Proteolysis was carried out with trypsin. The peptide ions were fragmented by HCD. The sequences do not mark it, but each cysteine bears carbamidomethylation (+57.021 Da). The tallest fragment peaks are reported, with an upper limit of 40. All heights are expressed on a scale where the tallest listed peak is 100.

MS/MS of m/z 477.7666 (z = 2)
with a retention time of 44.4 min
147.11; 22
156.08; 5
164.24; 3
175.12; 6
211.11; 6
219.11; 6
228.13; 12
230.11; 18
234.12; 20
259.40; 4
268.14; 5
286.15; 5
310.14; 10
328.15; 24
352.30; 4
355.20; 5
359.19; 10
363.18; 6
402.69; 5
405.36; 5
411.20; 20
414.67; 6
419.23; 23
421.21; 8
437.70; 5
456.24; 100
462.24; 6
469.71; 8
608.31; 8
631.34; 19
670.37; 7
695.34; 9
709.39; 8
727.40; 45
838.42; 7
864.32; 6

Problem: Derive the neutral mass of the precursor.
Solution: Subtract 1.00728 from the m/z and multiply the result by 2: 953.519 Da.

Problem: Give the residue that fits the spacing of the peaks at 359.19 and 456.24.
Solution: Subtraction gives 97.05, which matches the residue mass of proline (P) (97.05).

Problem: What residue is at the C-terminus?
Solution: Lysine, written K.

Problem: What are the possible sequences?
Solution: VQGTLPPDK
Probability correct: 99%

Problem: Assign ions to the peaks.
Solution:
- 147.11: y1
- 211.11: b2-NH3
- 228.13: b2
- 310.14: PPD internal
- 355.20: y7-H2O 2+
- 359.19: y3
- 419.23: y8-H2O 2+
- 456.24: y4
- 670.37: y6
- 709.39: y7-H2O
- 727.40: y7
- 838.42: y8-NH3